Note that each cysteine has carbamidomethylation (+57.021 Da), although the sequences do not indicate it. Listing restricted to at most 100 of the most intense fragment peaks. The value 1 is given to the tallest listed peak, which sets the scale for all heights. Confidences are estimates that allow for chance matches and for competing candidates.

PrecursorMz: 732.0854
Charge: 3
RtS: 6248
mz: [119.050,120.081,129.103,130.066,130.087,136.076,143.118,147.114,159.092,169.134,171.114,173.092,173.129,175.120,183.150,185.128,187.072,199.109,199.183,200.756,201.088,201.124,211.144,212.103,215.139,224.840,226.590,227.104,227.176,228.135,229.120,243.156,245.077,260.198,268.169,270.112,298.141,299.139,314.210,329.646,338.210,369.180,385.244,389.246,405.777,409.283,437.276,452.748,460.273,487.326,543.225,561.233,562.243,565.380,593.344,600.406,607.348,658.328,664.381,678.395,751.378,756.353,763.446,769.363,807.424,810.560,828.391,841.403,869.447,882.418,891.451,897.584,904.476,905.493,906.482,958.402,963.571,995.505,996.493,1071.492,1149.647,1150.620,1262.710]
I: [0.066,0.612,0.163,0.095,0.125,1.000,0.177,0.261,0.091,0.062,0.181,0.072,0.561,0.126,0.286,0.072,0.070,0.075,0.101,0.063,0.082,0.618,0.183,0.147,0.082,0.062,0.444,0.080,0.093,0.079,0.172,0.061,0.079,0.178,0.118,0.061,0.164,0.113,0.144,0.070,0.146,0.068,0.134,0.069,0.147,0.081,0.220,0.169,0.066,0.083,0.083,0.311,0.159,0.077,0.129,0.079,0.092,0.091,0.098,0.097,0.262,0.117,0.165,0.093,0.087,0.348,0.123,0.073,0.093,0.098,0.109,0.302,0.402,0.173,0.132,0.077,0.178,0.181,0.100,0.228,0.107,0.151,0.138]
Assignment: NPDTISQISDLLSPLIQLVK
Confidence: 90%
Chemical formula: C98H168N24O32 | Monoisotopic mass: 2193.2256 Da | Mass error: +4.0 ppm | Cleavages seen: 9 of 19 | Order not fixed by the main ion series: N1-P2, D3-Q7, S9-D10, P14-L15, Q17-V19
Peak annotations:
y1 +K: 147.114
y4 +QLV: 487.326
y5 +I: 600.406
y7 +PL: 810.560
y7²⁺: 405.777
y8 +S: 897.584
b2 +NP: 212.103
b7: 756.353
b8 +I: 869.447
b10 +SD: 1071.492
y1-H2O: 129.103
y1-NH3: 130.087
a3: 299.139

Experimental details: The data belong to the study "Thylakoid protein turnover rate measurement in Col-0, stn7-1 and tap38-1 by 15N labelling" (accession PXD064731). The sample was prepared from Arabidopsis thaliana. Thylakoid proteins reduced (TCEP), alkylated (iodoacetamide), trypsin in-solution digest, C18 desalting; nano-LC (Ultimate 3000, PepMap C18) on Orbitrap Exploris 240 with a long acetonitrile gradient; 15N metabolic labelling for turnover. Recorded for this sample: strain: Col-0; genotype: wild type; treatment: 15N metabolic labelling. Digestion protease: trypsin. The peptide ions were fragmented by HCD; the mass spectrometer was Orbitrap Exploris 240.